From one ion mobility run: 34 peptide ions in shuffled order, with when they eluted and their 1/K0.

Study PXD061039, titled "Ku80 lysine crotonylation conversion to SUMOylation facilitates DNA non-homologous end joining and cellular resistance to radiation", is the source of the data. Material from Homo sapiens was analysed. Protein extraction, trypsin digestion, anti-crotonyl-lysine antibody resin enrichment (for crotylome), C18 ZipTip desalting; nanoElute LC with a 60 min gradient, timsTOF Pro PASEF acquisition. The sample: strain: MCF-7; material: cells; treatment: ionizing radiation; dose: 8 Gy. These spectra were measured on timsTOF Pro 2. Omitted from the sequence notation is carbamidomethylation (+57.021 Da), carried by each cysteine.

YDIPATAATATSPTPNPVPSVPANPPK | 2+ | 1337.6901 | 48.1 min | 1.332
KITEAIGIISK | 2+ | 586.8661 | 24.1 min | 0.928
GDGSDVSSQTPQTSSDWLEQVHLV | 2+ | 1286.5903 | 71.2 min | 1.307
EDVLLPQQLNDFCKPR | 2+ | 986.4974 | 48.6 min | 1.220
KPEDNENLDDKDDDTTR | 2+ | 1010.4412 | 5.2 min | 1.100
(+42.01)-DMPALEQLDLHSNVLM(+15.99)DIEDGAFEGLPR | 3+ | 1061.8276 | 62.3 min | 1.136
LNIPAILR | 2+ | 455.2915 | 50.3 min | 0.820
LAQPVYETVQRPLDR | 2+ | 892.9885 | 28.1 min | 1.179
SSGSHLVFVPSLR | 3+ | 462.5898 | 36.8 min | 0.791
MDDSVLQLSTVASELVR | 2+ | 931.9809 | 80.1 min | 1.143
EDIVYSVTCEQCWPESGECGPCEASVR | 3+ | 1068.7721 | 54.3 min | 1.031
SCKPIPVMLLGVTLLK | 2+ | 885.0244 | 76.9 min | 1.150
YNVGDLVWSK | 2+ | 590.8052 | 45.5 min | 0.908
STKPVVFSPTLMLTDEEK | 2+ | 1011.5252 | 51.9 min | 1.185
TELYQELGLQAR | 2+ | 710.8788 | 44.7 min | 1.004
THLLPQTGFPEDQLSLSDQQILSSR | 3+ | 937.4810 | 63.4 min | 1.004
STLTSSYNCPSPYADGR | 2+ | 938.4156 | 22.0 min | 1.103
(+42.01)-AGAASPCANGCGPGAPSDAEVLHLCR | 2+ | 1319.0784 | 43.0 min | 1.324
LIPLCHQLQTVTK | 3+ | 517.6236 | 30.3 min | 0.775
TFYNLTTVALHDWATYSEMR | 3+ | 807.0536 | 77.5 min | 0.968
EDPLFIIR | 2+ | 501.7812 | 52.6 min | 0.846
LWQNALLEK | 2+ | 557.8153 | 36.8 min | 0.928
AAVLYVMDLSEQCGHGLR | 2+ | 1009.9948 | 50.3 min | 1.254
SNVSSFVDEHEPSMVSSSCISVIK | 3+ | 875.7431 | 51.6 min | 0.982
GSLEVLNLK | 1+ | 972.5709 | 36.7 min | 1.208
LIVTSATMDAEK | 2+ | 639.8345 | 24.2 min | 0.968
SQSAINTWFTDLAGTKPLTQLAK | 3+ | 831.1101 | 76.1 min | 1.089
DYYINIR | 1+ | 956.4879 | 32.3 min | 1.204
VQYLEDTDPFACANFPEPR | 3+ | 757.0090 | 63.9 min | 0.877
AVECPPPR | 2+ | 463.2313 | 3.2 min | 0.790
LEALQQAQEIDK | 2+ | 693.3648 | 25.8 min | 0.990
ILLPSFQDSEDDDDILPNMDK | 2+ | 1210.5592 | 75.6 min | 1.291
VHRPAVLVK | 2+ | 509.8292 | 5.3 min | 0.901
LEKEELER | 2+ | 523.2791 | 5.2 min | 0.877